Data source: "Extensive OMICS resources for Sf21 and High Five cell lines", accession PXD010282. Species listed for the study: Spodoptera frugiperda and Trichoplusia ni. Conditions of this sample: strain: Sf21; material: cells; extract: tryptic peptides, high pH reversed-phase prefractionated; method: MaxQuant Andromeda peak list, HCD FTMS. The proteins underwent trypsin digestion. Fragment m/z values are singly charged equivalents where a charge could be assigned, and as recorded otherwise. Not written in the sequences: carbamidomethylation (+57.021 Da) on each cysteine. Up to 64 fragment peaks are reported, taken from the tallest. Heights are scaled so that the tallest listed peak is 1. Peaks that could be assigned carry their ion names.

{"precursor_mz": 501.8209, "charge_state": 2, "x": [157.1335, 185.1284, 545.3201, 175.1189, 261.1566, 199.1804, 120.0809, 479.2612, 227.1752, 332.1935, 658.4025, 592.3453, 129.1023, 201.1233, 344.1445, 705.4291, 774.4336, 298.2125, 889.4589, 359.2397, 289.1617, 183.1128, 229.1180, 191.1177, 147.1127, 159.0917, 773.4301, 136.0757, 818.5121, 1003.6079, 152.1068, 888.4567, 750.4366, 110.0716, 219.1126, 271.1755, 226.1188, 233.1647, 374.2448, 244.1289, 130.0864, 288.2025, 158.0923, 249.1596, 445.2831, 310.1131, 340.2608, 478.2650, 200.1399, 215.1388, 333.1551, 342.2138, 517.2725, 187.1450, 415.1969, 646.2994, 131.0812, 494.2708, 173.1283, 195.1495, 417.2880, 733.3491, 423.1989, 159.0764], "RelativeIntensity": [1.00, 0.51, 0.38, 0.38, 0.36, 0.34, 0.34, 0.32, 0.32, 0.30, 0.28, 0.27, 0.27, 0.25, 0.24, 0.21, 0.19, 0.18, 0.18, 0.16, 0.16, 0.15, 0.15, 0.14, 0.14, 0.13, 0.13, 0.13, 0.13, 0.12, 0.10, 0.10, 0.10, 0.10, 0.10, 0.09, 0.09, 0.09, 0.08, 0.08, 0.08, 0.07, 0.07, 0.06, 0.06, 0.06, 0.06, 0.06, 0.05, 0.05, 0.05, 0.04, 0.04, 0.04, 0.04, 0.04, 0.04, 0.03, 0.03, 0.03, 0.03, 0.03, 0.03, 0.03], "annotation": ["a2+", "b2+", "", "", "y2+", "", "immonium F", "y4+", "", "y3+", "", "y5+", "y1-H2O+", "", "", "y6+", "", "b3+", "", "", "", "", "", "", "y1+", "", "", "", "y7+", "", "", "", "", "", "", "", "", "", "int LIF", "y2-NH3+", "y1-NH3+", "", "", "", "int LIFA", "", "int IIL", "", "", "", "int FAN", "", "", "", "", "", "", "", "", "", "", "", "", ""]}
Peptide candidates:
1) AIILIFANK	0.99
Modifications: none; Precursor mass error: -0.1 ppm; Matched intensity: 45%; Bonds covered: 7 of 8; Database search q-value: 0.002; Cleavage: one end was not made by the enzyme; Order not fixed by the main ion series: A1-I2